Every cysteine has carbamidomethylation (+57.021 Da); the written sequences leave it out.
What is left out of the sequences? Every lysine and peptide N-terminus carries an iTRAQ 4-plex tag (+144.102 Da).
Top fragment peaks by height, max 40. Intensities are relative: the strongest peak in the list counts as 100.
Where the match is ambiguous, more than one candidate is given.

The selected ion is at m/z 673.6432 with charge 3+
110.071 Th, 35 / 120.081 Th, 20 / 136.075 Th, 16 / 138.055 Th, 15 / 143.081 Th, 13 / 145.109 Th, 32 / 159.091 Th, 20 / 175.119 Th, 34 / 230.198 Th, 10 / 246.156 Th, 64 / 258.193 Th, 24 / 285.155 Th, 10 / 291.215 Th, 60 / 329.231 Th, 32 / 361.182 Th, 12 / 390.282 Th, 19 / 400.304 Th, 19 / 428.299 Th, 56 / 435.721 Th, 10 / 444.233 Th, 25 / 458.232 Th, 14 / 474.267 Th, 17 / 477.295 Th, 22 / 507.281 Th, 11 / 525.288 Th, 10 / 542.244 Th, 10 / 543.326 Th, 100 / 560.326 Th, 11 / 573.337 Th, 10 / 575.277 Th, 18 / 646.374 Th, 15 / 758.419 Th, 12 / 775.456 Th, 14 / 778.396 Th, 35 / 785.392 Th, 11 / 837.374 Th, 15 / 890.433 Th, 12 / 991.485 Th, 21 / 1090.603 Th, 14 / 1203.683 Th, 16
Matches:
  GVHSPWCDVFDVDDAR 0.90
Mods: only the fixed ones
Calculated mass: 2017.9074 Da
Precursor mass error: +0.2 ppm
Matched intensity: 31%
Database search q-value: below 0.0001
Protein: Multiple inositol polyphosphate phosphatase 1 (Minpp1, Q9Z2L6)
Organism: Mus musculus
Measured neutral mass: 2017.908 Da
Residues whose order the peaks leave open: G1-S4, P5-D8, F10-D11, V12-D13
Ion assignments:
110.071 Th, 35 (imm H) / 120.081 Th, 20 (imm F) / 136.075 Th, 16 (none) / 138.055 Th, 15 (none) / 143.081 Th, 13 (none) / 145.109 Th, 32 (cleaved tag) / 159.091 Th, 20 (imm W) / 175.119 Th, 34 (y1) / 230.198 Th, 10 (none) / 246.156 Th, 64 (y2) / 258.193 Th, 24 (none) / 285.155 Th, 10 (none) / 291.215 Th, 60 (none) / 329.231 Th, 32 (none) / 361.182 Th, 12 (y3) / 390.282 Th, 19 (none) / 400.304 Th, 19 (none) / 428.299 Th, 56 (none) / 435.721 Th, 10 (none) / 444.233 Th, 25 (none) / 458.232 Th, 14 (none) / 474.267 Th, 17 (none) / 477.295 Th, 22 (none) / 507.281 Th, 11 (b4-H2O) / 525.288 Th, 10 (b4) / 542.244 Th, 10 (b8++) / 543.326 Th, 100 (none) / 560.326 Th, 11 (none) / 573.337 Th, 10 (none) / 575.277 Th, 18 (y5) / 646.374 Th, 15 (none) / 758.419 Th, 12 (none) / 775.456 Th, 14 (none) / 778.396 Th, 35 (none) / 785.392 Th, 11 (none) / 837.374 Th, 15 (y7) / 890.433 Th, 12 (none) / 991.485 Th, 21 (none) / 1090.603 Th, 14 (none) / 1203.683 Th, 16 (none)

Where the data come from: The sample material stems from Mus musculus. The sample: material: sperm; itraq mix: Cmtm4 knockout and wild type. Proteolysis: trypsin. Acquisition instrument: Q Exactive.